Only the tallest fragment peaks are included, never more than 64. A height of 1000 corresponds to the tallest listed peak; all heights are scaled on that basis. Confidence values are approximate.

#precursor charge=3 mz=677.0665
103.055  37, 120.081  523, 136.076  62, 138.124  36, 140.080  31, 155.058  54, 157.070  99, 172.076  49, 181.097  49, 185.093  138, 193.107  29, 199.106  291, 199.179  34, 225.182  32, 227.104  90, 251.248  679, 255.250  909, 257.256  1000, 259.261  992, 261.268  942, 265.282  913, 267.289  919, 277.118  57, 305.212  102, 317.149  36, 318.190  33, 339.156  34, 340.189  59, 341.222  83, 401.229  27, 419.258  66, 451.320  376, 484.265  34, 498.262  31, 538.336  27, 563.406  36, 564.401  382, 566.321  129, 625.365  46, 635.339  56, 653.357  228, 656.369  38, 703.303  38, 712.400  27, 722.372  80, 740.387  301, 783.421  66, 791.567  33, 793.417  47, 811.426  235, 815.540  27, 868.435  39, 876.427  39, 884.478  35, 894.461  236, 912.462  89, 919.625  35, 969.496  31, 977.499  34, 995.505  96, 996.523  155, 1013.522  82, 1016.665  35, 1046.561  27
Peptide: (tmtpro)-NFSSATTPELLLK(tmtpro)
Match probability: 99%
Other contenders: none
Formula: C80[13C]14H155N17[15N]4O27
Mass error: +1.2 ppm
Bonds covered: 10 of 12
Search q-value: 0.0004
Measured neutral mass: 2028.178 Da
Stretches of unproven order: E9-L11
Assigned peaks:
- y1, 451.320
- y2, 564.401
- y5, 919.625
- y6, 1016.665
- b1, 419.258
- b2, 566.321
- b3, 653.357
- b4, 740.387
- b5, 811.426
- b6, 912.462
- b7, 1013.522
- b3-H2O, 635.339
- b4-H2O, 722.372
- b5-H2O, 793.417
- b6-H2O, 894.461
- b7-H2O, 995.505
- a2, 538.336
- a3, 625.365
- a6, 884.478
- internal-PEL, 340.189
- Imm-F, 120.081
- whole tag, 305.212

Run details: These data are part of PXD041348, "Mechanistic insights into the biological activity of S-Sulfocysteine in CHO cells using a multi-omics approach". Sample source (organism): Cricetulus griseus. Experimental condition: run type: fraction series; strain: CHO-K1 GS; material: cells; extract: tryptic peptides, high pH reversed-phase fraction; fraction: fraction 3. The proteins underwent trypsin digestion. Data acquired on timsTOF Pro.